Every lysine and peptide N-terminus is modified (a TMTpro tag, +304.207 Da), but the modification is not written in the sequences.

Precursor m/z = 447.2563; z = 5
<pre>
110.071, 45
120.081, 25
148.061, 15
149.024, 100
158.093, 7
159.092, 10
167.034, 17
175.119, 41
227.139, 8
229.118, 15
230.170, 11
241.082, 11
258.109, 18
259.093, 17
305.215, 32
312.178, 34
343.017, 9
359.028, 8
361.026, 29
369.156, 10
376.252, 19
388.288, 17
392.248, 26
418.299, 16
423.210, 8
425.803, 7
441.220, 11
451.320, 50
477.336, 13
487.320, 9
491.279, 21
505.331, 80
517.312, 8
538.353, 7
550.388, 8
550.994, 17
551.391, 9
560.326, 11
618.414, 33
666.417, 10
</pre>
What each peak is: 175.12 y1 +R, 312.18 y2 +H, 441.22 y3 +E, 376.25 b1 +A, 491.28 b2 +D, 517.31 b8+++, 560.33 b9+++ +E, 158.09 y1-NH3, 423.21 y3-H2O, 110.07 Imm-H, 305.22 whole tag
Hits: {"ADLKERVEELEHR": "almost certain, 99%"}
Modifications: only the fixed ones
Elemental formula: C84[13C]14H164N24[15N]4O30
Monoisotopic mass: 2231.2519 Da
Explained intensity: 28%
Protein: Golgin subfamily A member 2 (GOLGA2, Q08379)
Precursor neutral mass: 2231.245 Da
Residues whose order the peaks leave open: L3-E8

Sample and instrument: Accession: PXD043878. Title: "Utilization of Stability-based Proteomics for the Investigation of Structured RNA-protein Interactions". The sample is from Homo sapiens. Recorded for this sample: strain: LNCaP; material: nuclear lysate. Protease used: trypsin. The mass spectrometer used was Orbitrap Exploris 480, with HCD as the fragmentation method.